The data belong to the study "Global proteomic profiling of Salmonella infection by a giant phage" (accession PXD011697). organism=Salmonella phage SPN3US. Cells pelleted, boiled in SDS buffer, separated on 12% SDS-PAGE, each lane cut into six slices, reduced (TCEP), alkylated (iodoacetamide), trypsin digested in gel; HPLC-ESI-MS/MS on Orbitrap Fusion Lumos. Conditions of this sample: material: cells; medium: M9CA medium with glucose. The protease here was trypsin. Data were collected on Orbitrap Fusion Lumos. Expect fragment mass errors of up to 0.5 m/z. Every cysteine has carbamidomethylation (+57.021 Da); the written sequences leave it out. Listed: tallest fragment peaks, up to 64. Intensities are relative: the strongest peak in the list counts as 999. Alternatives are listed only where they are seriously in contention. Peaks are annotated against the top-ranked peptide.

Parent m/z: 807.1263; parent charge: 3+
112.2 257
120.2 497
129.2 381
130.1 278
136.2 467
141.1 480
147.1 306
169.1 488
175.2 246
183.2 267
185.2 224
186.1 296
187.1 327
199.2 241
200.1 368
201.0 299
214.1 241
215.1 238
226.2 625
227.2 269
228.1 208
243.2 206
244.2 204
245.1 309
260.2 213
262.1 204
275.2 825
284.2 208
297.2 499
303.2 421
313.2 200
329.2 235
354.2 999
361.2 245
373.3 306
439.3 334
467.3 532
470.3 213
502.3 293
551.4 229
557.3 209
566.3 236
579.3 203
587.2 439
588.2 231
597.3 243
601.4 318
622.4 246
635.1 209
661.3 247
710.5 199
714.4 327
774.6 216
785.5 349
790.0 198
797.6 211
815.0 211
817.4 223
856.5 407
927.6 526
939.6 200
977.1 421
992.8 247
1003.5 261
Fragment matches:
129.2  y1-18
141.1  a2
147.1  y1
169.1  b2
187.1  y3(2+)
243.2  y2-17
260.2  y2
297.2  b3
354.2  b4
373.3  y3
467.3  b5
502.3  y4
566.3  b6
601.4  y5
714.4  y6
785.5  y7
815.0  y15(2+)
856.5  y8
927.6  y17(2+)
977.1  y18(2+)
1003.5  y9
Call: (+26.02)-AAQGIVPKPLDATQM(+15.99)AALVELLK
Chance of being right: 0.90
Modifications: an acetaldehyde adduct on the N-terminus and oxidation on M15
Theoretical neutral mass: 2418.3556 Da
Precursor mass error: +0.6 ppm
Intensity explained: 40%
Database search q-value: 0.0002
Precursor neutral mass: 2418.357 Da